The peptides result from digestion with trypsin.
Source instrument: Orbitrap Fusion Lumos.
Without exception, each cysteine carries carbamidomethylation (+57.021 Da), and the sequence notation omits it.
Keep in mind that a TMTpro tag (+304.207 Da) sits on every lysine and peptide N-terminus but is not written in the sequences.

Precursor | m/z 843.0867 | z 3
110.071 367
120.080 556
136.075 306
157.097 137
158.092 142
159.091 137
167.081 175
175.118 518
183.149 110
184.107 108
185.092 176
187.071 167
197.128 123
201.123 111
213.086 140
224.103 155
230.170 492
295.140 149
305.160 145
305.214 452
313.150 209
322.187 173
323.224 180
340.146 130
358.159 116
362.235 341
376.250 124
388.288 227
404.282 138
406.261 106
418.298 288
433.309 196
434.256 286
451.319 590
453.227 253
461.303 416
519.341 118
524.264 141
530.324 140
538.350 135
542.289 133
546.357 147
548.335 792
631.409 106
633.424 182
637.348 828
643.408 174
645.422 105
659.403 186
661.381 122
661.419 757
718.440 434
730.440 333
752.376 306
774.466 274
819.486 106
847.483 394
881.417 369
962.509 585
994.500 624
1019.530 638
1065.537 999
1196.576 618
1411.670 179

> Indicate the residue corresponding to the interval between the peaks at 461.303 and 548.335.
The spacing comes out at 87.032. That corresponds to serine (S), residue mass 87.032.

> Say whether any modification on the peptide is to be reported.
None to report.

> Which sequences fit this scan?
GVSIGEDGPSQMALEDLAMFR 99%

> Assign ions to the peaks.
m/z 1065.537: y9+
m/z 637.348: y5+
m/z 548.335: b3+
m/z 661.419: b4+
m/z 1019.530: b8+
m/z 994.500: y8+
m/z 1196.576: y10+
m/z 962.509: b7+
m/z 120.080: imm. F
m/z 175.118: y1+
m/z 305.214: tag ion
m/z 718.440: b5+
m/z 461.303: b2+
m/z 847.483: b6+
m/z 881.417: y7+
m/z 362.235: b1+
m/z 752.376: y6+
m/z 453.227: y3+
m/z 313.150: int PSQ
m/z 433.309: a2+
m/z 633.424: a4+
m/z 1411.670: y12+
m/z 185.092: int PS
m/z 167.081: int PS-H2O
m/z 643.408: b4-H2O+
m/z 322.187: y2+
m/z 187.071: int GE
m/z 295.140: int PSQ-H2O
m/z 305.160: y2-NH3+
m/z 158.092: y1-NH3+
m/z 524.264: y4+
m/z 530.324: b3-H2O+
m/z 157.097: int PS-CO
m/z 358.159: int LED
m/z 201.123: int SI
m/z 819.486: a6+

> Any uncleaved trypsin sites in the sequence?
No site was missed.

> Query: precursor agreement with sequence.
-1.4 ppm, based on a calculated m/z of 843.0879.